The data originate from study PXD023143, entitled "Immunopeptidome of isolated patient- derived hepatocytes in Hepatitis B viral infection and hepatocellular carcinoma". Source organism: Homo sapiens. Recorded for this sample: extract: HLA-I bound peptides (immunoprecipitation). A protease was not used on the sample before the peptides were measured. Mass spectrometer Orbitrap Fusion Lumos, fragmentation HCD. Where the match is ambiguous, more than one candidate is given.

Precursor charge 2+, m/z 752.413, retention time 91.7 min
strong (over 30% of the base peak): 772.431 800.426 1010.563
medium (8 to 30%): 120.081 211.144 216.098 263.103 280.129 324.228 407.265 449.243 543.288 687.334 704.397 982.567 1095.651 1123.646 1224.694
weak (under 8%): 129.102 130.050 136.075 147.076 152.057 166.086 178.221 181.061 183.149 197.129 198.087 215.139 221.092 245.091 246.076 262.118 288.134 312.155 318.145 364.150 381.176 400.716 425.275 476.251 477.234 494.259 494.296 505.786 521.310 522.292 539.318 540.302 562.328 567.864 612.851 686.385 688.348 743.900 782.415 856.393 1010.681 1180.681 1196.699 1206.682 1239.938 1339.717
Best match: RTAVDSGIPLLTNF
Confidence: confident, 99%
Mods: none | Formula: C67H110N18O21 | Share of listed intensity explained: 83% | Cleavages seen: 7 of 13 | Protein match: Carbamoyl-phosphate synthase [ammonia], mitochondrial (CPS1, P31327) | Protein's organism: Homo sapiens | Measured neutral mass: 1502.811 Da | Stretches of unproven order: R1-D5, S6-I8
Peak assignments: F immonium at 120.081, y1+ at 166.086, int. IP-CO at 183.149, int. LT-H2O at 197.129, int. TN-H2O at 198.087, int. IP at 211.144, int. LT at 215.139, int. TN at 216.098, y2-H2O+ at 262.118, y2-NH3+ at 263.103, y2+ at 280.129, int. IPL at 324.228, y3-NH3+ at 364.150, y3+ at 381.176, b8++ at 400.716, int. PLLT at 425.275, b9++ at 449.243, y4-H2O+ at 476.251, y4-NH3+ at 477.234, y4+ at 494.259, b10++ at 505.786, int. PLLTN at 539.318, b5+ at 543.288, b11++ at 562.328, b12++ at 612.851, y6-H2O+ at 686.385, y6+ at 704.397, prec-NH3++ at 743.900, a8+ at 772.431, b8-H2O+ at 782.415, b8+ at 800.426, a10+ at 982.567, b10+ at 1010.563, a11+ at 1095.651, b11+ at 1123.646, a12+ at 1196.699, b12-H2O+ at 1206.682, b12+ at 1224.694